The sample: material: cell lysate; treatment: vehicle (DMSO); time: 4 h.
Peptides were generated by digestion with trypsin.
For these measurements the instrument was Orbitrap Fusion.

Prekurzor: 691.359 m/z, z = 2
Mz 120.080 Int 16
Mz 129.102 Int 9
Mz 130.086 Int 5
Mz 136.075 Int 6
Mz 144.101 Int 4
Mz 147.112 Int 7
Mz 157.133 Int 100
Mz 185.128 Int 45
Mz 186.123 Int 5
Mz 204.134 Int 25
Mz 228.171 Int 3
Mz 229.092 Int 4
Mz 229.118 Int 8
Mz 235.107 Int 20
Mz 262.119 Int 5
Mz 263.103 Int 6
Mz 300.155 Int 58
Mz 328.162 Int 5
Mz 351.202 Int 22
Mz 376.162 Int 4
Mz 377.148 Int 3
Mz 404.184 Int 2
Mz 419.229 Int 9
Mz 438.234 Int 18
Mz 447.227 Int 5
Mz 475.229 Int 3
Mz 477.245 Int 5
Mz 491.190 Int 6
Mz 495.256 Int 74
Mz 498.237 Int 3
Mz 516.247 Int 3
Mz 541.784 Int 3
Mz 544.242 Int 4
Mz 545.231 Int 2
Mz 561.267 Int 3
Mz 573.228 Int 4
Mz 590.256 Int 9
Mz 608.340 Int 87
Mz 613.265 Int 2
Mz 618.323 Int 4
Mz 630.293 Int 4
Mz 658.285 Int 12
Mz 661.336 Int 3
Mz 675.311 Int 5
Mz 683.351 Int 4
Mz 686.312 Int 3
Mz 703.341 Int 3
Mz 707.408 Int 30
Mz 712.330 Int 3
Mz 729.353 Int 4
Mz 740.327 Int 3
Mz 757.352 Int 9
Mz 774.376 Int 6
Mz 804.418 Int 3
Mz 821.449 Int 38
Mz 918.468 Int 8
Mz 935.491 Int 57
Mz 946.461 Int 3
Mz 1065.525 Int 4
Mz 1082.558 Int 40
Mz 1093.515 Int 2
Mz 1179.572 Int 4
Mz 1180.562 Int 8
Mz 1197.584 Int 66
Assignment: ALDFNNVLGSFGK
Confidence: 99%
Calculated mass: 1380.7038 Da
Cleavages seen: 11 of 12
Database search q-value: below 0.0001
Protein's organism: [Clostridium] asparagiforme
Neutral mass: 1380.703 Da
Assignments: 157.133 (a2), 608.340 (y6), 495.256 (y5), 1197.584 (y11), 300.155 (b3), 935.491 (y9), 185.128 (b2), 1082.558 (y10), 821.449 (y8), 707.408 (y7), 204.134 (y2), 351.202 (y3), 235.107 (int SF), 438.234 (y4), 120.080 (immonium F), 658.285 (b6-NH3), 757.352 (b7-NH3), 419.229 (a4), 129.102 (y1-H2O), 1180.562 (y11-NH3), 918.468 (y9-NH3), 229.118 (int LD), 147.112 (y1), 774.376 (b7), 263.103 (int DF), 491.190 (int DFNN), 477.245 (y5-H2O), 262.119 (int FN), 186.123 (y2-H2O), 447.227 (b4), 675.311 (b6), 130.086 (y1-NH3), 328.162 (int NNV), 544.242 (b5-NH3), 376.162 (int FNN), 1179.572 (y11-H2O), 229.092 (int NN), 1065.525 (y10-NH3), 475.229 (int FNNV), 804.418 (y8-NH3), 561.267 (b5), 541.784 (y10²⁺)